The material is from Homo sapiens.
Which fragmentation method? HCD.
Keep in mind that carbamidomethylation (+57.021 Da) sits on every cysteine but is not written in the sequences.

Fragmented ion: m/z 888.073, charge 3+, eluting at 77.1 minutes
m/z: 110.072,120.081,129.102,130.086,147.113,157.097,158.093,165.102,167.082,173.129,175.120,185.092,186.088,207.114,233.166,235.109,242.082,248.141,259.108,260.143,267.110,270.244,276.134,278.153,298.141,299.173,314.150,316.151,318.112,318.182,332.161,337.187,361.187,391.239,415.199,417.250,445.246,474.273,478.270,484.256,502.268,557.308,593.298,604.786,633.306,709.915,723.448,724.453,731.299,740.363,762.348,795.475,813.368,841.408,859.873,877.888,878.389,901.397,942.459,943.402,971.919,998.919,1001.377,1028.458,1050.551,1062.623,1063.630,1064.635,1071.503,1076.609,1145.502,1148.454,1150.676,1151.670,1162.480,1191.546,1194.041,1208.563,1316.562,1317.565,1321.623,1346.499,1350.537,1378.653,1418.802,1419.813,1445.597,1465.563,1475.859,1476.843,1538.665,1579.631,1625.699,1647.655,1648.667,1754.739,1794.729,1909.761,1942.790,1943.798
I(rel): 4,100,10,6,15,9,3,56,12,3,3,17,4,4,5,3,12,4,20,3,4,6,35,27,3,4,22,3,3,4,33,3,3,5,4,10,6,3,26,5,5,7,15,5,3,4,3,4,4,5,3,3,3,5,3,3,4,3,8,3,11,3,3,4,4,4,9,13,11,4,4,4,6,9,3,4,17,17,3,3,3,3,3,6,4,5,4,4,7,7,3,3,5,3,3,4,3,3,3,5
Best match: FQPSFLGMESCGIHETTFN(+0.98)SIMK, secure, 99%
Modified residues: deamidation on N19
Elemental formula: C117H176N28O37S3
Share of listed intensity explained: 65%
Bond coverage: 19 of 22
Precursor neutral mass: 2661.197 Da
Ion assignments: 147.11 y1, 278.15 y2, 391.24 y3, 478.27 y4, 593.30 y5, 740.36 y6, 841.41 y7, 942.46 y8, 1071.50 y9, 1208.56 y10, 604.79 y10(2+), 1321.62 y11, 1378.65 y12, 1625.70 y14, 813.37 y14(2+), 1754.74 y15, 877.89 y15(2+), 943.40 y16(2+), 971.92 y17(2+), 1028.46 y18(2+), 1145.50 y20(2+), 1194.04 y21(2+), 276.13 b2, 129.10 y1-H2O, 130.09 y1-NH3, 260.14 y2-H2O, 1191.55 y10-NH3, 259.11 b2-NH3, 248.14 a2, 157.10 int PS-CO, 167.08 int PS-H2O, 185.09 int PS, 207.11 int SF-CO, 235.11 int SF, 267.11 int HE, 298.14 int N(+0.98)SI-H2O, 314.15 int PSF-H2O, 316.15 int N(+0.98)SI, 318.11 int GME, 318.18 int FLG, 332.16 int PSF, 445.25 int PSFL, 502.27 int PSFLG, 633.31 int PSFLGM, 110.07 imm H, 120.08 imm F, 878.39 y15(2+) 13C